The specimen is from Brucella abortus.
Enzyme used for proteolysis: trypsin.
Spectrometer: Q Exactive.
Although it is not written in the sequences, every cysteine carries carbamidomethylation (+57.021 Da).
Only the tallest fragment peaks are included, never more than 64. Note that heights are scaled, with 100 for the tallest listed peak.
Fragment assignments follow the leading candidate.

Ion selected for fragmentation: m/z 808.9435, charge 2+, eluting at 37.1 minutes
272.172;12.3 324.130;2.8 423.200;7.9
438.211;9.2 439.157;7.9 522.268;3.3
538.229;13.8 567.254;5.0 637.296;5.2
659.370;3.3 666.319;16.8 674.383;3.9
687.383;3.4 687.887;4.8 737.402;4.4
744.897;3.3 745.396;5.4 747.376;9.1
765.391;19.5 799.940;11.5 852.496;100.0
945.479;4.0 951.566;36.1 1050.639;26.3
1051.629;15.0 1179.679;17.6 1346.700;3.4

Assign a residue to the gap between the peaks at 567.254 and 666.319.
They sit 99.065 apart, and that matches valine (V) (residue mass 99.068).

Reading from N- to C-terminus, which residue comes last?
R, that is, arginine.

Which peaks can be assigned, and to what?
272.172 (y2) | 852.496 (y8) | 951.566 (y9) | 1050.639 (y10) | 1179.679 (y11) | 687.383 (y13++) | 744.897 (y14++) | 438.211 (b4) | 567.254 (b5) | 666.319 (b6) | 765.391 (b7) | 747.376 (b7-H2O) | 799.940 (p-H2O++) | 324.130 (int GHE) | 423.200 (int GHEV) | 439.157 (int N[+0.9840]GHE) | 687.887 (y13++ isotope) | 745.396 (y14++ isotope)

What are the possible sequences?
{"KN[+0.9840]GHEVVPSSPLVPR": "95%"}

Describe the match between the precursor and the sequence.
The theoretical m/z is 808.9414, which gives an error of +2.6 ppm.